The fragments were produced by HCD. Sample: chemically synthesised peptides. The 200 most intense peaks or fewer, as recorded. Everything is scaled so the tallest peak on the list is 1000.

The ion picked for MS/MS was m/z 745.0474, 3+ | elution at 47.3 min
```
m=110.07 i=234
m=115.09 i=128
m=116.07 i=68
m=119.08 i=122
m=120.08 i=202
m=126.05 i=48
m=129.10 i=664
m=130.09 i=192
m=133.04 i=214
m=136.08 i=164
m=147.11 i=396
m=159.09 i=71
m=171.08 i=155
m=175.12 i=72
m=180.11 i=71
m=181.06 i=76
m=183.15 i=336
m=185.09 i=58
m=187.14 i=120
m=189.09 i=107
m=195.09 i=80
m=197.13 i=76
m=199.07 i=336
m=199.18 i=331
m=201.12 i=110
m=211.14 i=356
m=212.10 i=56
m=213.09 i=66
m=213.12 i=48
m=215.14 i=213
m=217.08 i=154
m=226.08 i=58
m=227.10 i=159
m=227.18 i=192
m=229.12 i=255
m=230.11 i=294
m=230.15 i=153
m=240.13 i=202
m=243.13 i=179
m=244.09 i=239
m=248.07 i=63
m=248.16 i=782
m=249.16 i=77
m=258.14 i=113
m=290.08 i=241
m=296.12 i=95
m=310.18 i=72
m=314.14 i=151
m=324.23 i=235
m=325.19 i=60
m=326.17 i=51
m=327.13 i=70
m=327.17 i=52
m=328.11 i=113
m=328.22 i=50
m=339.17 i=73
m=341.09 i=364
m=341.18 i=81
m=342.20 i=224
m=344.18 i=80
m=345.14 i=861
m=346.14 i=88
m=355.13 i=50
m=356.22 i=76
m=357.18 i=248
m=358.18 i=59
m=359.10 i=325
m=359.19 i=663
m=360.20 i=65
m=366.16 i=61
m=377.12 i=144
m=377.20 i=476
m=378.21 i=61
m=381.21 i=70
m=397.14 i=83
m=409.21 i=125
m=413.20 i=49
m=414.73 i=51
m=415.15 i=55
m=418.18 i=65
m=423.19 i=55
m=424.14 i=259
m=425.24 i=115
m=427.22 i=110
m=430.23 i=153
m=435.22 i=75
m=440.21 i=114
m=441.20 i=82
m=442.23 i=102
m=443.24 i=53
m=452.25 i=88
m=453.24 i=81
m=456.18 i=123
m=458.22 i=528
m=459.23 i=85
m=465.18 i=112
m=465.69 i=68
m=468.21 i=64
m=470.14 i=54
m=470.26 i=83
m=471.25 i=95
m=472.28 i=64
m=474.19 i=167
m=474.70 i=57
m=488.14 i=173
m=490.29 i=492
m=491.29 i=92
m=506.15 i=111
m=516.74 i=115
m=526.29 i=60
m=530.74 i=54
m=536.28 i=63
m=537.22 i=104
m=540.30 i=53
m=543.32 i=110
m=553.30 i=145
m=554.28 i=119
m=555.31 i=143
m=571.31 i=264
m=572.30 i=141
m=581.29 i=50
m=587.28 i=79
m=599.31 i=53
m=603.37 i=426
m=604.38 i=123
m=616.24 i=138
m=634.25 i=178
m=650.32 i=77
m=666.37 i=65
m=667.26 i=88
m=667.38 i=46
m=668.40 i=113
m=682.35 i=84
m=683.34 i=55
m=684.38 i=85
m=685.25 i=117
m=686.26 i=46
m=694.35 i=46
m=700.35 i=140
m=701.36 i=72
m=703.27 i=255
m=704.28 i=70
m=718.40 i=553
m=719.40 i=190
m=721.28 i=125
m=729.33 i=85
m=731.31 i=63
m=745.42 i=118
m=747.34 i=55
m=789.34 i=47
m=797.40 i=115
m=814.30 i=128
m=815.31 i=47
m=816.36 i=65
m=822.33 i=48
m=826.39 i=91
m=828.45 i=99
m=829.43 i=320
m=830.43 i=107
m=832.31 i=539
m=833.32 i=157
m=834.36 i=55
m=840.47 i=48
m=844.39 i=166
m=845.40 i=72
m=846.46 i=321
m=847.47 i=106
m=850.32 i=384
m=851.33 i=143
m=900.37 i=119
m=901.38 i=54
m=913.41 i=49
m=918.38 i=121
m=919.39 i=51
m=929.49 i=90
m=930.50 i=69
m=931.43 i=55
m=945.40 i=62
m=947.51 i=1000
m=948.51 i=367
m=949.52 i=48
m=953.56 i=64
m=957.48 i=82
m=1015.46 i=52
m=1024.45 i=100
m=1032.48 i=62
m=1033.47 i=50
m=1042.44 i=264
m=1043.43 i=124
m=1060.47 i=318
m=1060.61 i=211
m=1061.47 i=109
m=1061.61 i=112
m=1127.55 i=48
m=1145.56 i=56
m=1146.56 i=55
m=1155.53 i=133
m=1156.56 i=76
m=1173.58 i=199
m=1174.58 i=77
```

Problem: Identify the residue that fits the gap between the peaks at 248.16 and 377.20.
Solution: The separation is 129.04, consistent with glutamate (E) at residue mass 129.04.

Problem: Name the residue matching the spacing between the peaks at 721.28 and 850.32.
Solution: The gap is 129.04, which matches glutamate (E), residue mass 129.04.

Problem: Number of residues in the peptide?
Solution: 19 residues.

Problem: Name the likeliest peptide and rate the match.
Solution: ESC[Carbamidomethyl]EKSEPLLITQDLLETK
Confidence: 99%
Also possible: none close

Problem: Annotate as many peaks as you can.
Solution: 116.07 (y2-17(2+)); 129.10 (y1-18); 130.09 (y1-17); 133.04 (imm C(cam)); 147.11 (y1); 183.15 (int(PL-28)); 187.14 (int(IT-28)); 189.09 (a2); 197.13 (int(IT-18)); 199.07 (b2-18); 199.18 (int(LL-28)); 201.12 (int(DL-28)); 211.14 (int(PL)); 212.10 (int(TQ-18)); 215.14 (int(IT)); 217.08 (b2); 227.10 (int(EP)); 227.18 (int(LL)); 229.12 (int(DL)); 230.11 (int(TQ)); 230.15 (y2-18); 240.13 (int(EK-18)); 243.13 (int(LE)); 244.09 (int(QD)); 248.07 (int(SC[Carbamidomethyl])); 248.16 (y2); 249.16 (y2 isotope); 258.14 (int(EK)); 290.08 (int(C[Carbamidomethyl]E)); 296.12 (int(SEP-18)); 314.14 (int(SEP)); 324.23 (int(PLL)); 326.17 (int(LET-18)); 327.13 (int(TQD-18)); 328.22 (int(LIT)); 342.20 (int(DLL)); 344.18 (int(LET)); 345.14 (int(TQD)); 346.14 (int(TQD) isotope); 356.22 (int(LLE)); 359.10 (b3-18); 359.19 (y3-18); 360.20 (y3-18 isotope); 377.12 (b3); 377.20 (y3); 378.21 (y3 isotope); 414.73 (y7-18(2+)); 418.18 (int(C[Carbamidomethyl]EK)); 427.22 (int(SEPL)); 442.23 (int(KSEP)); 458.22 (int(ITQD)); 459.23 (int(ITQD) isotope); 465.18 (b8-18(2+)); 465.69 (b8-18(2+) isotope); 470.26 (int(QDLL)); 471.25 (int(DLLE)); 472.28 (y4-18); 474.19 (b8(2+)); 474.70 (b8(2+) isotope); 488.14 (b4-18); 490.29 (y4); 491.29 (y4 isotope); 506.15 (b4); 530.74 (b9(2+)); 587.28 (b10(2+)); 603.37 (y5); 604.38 (y5 isotope); 616.24 (b5-18); 634.25 (b5); 694.35 (b12(2+)); 703.27 (b6-18); 704.28 (b6-18 isotope); 718.40 (y6); 719.40 (y6 isotope); 721.28 (b6); 822.33 (a7); 828.45 (y7-18); 829.43 (y7-17); 830.43 (y7-17 isotope); 832.31 (b7-18); 833.32 (b7-18 isotope); 846.46 (y7); 847.47 (y7 isotope); 850.32 (b7); 851.33 (b7 isotope); 929.49 (y8-18); 930.50 (y8-18 isotope); 947.51 (y8); 948.51 (y8 isotope); 949.52 (y8 2nd isotope); 1042.44 (b9-18); 1060.47 (b9); 1061.47 (b9 isotope); 1155.53 (b10-18)